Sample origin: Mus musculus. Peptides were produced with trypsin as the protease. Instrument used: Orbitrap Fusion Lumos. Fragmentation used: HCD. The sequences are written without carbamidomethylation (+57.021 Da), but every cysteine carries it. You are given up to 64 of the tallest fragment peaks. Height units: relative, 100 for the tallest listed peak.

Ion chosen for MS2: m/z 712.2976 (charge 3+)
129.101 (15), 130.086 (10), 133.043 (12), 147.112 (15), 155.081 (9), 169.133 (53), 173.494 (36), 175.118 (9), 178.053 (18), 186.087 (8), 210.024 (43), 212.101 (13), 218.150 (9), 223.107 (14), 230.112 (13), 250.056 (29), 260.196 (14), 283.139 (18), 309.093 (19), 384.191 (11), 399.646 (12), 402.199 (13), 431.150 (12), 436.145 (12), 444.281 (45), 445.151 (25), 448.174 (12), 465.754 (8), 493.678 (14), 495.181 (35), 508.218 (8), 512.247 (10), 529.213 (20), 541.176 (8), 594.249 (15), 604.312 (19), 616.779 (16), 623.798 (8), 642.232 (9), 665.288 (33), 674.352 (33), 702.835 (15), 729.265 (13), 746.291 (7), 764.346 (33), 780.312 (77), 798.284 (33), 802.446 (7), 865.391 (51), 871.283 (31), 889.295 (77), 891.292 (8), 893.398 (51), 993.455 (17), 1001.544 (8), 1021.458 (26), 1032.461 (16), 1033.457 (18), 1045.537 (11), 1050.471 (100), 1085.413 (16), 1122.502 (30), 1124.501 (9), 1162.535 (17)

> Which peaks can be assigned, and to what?
y1-H2O+ 129.101
y1-NH3+ 130.086
a1+ 133.043
y1+ 147.112
int GQ 186.087
int QT-H2O 212.101
int QT 230.112
y2+ 260.196
b7-H2O++ 436.145
y4+ 444.281
b7++ 445.151
b8++ 493.678
b4+ 541.176
y5+ 604.312
y11++ 623.798
b5+ 642.232
b6+ 729.265
y6+ 764.346
y7+ 865.391
b7-H2O+ 871.283
b7+ 889.295
y8+ 993.455
y9-H2O+ 1032.461
y9-NH3+ 1033.457
y9+ 1050.471
b9+ 1085.413

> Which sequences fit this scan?
CDQHTSCPVGQTCCPSLK (high)